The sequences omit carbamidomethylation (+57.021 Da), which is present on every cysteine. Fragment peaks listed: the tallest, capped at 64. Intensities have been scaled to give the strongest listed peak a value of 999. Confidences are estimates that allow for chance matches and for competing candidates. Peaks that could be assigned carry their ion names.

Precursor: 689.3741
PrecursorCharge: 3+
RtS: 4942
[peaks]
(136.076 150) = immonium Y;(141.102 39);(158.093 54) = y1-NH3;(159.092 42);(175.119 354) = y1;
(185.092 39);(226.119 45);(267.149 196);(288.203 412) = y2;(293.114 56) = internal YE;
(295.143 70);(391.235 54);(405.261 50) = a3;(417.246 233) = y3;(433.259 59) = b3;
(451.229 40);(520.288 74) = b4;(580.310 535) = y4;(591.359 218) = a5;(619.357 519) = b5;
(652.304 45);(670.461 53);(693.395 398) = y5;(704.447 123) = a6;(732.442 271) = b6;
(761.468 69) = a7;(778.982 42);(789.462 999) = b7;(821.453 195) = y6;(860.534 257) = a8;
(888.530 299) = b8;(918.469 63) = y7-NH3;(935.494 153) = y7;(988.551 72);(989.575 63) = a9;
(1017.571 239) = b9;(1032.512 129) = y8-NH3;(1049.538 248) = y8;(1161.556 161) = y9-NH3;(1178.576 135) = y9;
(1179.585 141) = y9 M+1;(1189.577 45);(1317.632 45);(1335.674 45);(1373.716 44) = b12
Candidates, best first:
1) RYLSVLGVENNQLYELR, 99%
PTMs: none; Formula: C92H148N26O28; Matched intensity: 88%; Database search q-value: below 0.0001; Species: Cajanus cajan; Stretches of unproven order: R1-L3

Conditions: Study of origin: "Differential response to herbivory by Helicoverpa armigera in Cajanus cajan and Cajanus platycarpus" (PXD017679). Derived from Cajanus cajan. The sample: material: leaf. The proteins had been digested by trypsin. Instrument | Q Exactive HF.